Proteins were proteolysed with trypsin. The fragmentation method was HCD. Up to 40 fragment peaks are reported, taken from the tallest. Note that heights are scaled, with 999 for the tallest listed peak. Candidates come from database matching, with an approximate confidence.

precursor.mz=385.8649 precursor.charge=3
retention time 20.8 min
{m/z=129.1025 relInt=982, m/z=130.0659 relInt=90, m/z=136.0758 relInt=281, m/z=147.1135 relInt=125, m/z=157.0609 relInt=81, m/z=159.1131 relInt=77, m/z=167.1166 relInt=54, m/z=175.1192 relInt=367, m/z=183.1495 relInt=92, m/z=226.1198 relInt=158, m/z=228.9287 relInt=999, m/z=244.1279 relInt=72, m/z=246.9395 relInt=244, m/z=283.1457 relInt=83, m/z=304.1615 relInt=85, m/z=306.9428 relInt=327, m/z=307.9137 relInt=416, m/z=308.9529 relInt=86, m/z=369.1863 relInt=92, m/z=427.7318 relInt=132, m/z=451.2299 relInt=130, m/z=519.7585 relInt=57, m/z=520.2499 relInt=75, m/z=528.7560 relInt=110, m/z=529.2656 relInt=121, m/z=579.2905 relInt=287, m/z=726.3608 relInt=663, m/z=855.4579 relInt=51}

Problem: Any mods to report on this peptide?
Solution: No reportable modification.

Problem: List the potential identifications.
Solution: VSDKFQFER - confident

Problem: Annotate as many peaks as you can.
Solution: 159.1131: a2; 175.1192: y1; 226.1198: y3^2; 304.1615: y2; 427.7318: y6^2; 451.2299: y3; 519.7585: y8-H2O^2; 520.2499: y8-NH3^2; 528.7560: y8^2; 579.2905: y4; 726.3608: y5

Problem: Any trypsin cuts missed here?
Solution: 1 found, after K4.

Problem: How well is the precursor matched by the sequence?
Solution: Referenced to the computed m/z of 385.8646, the error is +0.7 ppm.